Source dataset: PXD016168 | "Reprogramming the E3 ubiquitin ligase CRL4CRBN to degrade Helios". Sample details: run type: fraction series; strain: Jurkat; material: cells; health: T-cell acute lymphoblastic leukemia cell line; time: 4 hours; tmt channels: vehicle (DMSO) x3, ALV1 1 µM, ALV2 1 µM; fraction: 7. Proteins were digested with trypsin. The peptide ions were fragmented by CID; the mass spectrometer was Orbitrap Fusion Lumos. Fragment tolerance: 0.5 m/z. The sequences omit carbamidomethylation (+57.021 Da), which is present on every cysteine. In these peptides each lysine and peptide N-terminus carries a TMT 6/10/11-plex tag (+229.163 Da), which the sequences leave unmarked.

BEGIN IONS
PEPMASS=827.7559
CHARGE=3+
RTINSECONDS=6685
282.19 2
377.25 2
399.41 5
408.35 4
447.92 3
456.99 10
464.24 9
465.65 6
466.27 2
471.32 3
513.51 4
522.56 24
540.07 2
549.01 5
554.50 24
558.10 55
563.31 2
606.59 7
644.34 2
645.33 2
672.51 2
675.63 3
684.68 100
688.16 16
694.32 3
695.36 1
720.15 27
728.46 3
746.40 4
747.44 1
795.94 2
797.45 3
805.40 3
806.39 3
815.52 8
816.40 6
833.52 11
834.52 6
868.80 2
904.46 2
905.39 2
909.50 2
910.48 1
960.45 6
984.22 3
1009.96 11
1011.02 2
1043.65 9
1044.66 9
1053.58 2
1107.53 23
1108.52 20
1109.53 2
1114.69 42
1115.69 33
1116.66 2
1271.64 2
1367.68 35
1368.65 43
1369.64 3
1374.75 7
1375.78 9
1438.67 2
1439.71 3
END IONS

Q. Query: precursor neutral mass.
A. Computed: 2480.246 Da. Method: (m/z − 1.00728) × 3.

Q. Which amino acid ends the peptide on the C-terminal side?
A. Arginine (R).

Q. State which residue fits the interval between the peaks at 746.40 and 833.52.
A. Difference 87.12, in line with serine (S) (residue mass 87.03).

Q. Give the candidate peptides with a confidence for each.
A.
* QLSSTSPLAPYPTSQMVSSDR, probability 99%

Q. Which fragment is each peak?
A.
m/z 377.25: y3
m/z 464.24: y4
m/z 471.32: b2
m/z 522.56: b8²⁺
m/z 554.50: y10²⁺
m/z 558.10: b9²⁺
m/z 563.31: y5
m/z 606.59: b10²⁺
m/z 684.68: y12²⁺
m/z 688.16: b11²⁺
m/z 694.32: y6
m/z 695.36: y6 iso1
m/z 720.15: y13²⁺
m/z 728.46: b5-H2O
m/z 746.40: b5
m/z 747.44: b5 iso1
m/z 815.52: b6-H2O
m/z 833.52: b6
m/z 834.52: b6 iso1
m/z 909.50: y8
m/z 910.48: y8 iso1
m/z 1009.96: b17²⁺
m/z 1043.65: b8
m/z 1107.53: y10
m/z 1108.52: y10 iso1
m/z 1114.69: b9
m/z 1115.69: b9 iso1
m/z 1367.68: y12
m/z 1374.75: b11
m/z 1438.67: y13